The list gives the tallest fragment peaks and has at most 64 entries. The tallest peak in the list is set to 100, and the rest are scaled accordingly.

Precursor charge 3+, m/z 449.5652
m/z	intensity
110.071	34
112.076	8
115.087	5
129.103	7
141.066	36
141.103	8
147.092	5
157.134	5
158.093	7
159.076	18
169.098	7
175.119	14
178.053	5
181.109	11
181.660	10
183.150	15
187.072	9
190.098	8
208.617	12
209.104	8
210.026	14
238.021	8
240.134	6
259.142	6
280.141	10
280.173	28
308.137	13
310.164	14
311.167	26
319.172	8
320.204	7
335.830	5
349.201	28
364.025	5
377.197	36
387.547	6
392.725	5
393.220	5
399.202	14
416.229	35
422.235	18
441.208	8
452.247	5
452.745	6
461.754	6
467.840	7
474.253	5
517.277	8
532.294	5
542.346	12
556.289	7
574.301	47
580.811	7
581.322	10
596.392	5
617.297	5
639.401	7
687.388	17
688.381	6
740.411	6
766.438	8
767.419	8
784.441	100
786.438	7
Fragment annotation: 175.119 y1, 319.172 y3, 416.229 y4, 208.617 y4^2, 517.277 y5, 259.142 y5^2, 574.301 y6, 687.388 y7, 784.441 y8, 392.725 y8^2, 532.294 y11^2, 580.811 y12^2, 387.547 y12^3, 187.072 b2, 158.093 y1-NH3, 399.202 y4-NH3, 556.289 y6-H2O, 766.438 y8-H2O, 767.419 y8-NH3, 452.247 y9-H2O^2, 452.745 y9-NH3^2, 159.076 a2, 141.103 internal PA-CO, 169.098 internal PA, 181.109 internal AH-CO, 209.104 internal AH, 240.134 internal PAA, 280.141 internal AAH, 377.197 internal PAAH, 474.253 internal PAAHP, 110.071 Imm-H
Sequences that fit:
1) ADPAAHPLGTPSGR - 0.99
Modifications: none
Formula: C57H91N19O19
Calculated mass: 1345.6739 Da
Bond coverage: 9 of 13
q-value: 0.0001

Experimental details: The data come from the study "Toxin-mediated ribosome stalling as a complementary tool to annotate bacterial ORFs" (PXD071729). The specimen is from Mycobacterium tuberculosis H37Rv. The digesting enzyme was trypsin. Instrument for these spectra: Orbitrap Eclipse.